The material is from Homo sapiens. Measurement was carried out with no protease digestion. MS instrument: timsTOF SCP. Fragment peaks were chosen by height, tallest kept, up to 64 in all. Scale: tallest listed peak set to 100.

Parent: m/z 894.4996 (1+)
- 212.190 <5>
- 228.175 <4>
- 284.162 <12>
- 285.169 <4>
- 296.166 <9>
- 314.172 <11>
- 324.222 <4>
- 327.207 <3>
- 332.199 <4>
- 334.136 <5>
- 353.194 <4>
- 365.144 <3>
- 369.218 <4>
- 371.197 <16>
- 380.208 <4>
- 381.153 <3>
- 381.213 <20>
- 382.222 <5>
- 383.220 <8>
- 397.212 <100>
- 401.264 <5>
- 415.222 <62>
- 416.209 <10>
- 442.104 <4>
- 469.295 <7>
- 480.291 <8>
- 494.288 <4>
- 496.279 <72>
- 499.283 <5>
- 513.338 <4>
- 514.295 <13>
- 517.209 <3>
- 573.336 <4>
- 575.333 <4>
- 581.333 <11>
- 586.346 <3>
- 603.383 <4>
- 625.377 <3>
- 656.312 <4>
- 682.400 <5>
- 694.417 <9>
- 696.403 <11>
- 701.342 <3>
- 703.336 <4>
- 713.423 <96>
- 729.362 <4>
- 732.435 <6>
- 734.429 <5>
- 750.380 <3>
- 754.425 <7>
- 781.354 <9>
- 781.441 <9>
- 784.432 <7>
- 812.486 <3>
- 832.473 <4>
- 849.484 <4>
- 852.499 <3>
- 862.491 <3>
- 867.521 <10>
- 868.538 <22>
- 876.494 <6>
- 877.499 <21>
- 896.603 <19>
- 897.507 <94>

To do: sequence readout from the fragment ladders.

The uncharged mass of the precursor at m/z 894.4996 (1+) is 893.492 Da.

y ions in order from the C-terminus, measured from water plus a proton (19.018):
y? 381.213: +362.195 = residues left unassigned
y? 480.291: +99.078 = V
y? 581.333: +101.042 = T
y? 694.417: +113.084 = L/I
y? 781.441: +87.024 = S
Last y -> MH+ (whole peptide): 113.06 = A with the terminal +42.01

In the b series, reading runs from the N-terminus and begins at a proton (1.007):
b? 314.172: +313.165 = residues left unassigned
b? 415.222: +101.050 = T
b? 514.295: +99.073 = V
b? 713.423: +199.128 = perhaps A + K (order unknown)
Step from the final b ion to the whole peptide (MH+ - H2O): 163.07 = Y

What the steps support is [Acetyl]-ASLTV<199.128>Y; they leave the rest open. L = Leu or Ile.

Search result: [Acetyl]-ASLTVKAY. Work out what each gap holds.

KA accounts for the 199.128 gap (calc. 199.132).
The whole peptide comes to 893.486 Da, against 893.492 measured.

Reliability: very high
Matched peaks:
228.175	int VK
314.172	b3
381.213	y3
382.222	y3+i
397.212	b4-H2O
415.222	b4
480.291	y4
496.279	b5-H2O
514.295	b5
581.333	y5
694.417	y6
696.403	b7-NH3
713.423	b7
781.441	y7
876.494	precursor-H2O